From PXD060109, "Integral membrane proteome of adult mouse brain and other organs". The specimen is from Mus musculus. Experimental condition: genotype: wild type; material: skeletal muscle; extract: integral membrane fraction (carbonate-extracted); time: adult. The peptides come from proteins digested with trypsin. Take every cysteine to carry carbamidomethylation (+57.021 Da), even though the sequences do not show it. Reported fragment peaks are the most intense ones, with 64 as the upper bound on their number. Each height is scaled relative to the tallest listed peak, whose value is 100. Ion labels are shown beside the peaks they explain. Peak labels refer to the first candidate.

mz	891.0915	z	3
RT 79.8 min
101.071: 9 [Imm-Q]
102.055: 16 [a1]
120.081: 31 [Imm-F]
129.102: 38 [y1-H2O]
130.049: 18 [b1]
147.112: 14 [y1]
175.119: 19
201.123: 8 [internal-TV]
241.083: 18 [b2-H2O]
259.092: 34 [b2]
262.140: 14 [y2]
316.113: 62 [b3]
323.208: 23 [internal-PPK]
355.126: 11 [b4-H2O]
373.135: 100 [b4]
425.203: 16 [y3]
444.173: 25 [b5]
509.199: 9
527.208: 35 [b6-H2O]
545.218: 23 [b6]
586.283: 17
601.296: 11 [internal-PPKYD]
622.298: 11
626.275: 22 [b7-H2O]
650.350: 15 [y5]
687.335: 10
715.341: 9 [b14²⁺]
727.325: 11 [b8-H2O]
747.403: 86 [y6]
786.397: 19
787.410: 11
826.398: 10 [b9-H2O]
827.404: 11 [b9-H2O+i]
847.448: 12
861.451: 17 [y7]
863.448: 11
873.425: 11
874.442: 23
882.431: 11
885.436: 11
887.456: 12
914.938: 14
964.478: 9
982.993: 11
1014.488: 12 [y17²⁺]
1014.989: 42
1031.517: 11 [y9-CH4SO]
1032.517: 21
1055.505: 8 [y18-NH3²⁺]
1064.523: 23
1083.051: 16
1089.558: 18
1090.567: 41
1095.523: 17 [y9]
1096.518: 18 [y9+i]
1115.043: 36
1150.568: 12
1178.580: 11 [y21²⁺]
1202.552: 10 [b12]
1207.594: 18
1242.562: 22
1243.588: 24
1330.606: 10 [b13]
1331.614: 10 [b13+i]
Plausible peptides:
  [Formyl]-TEGGATVTVKDDQVFSM[Oxidation]NPPKYDK - very likely
Modifications: formylation on the N-terminus and oxidation on M17
Error: +1.6 ppm
Backbone bonds with an ion: 17 of 23
From protein: Myosin-4 (Myh4, Q5SX39)
Residues: 64-87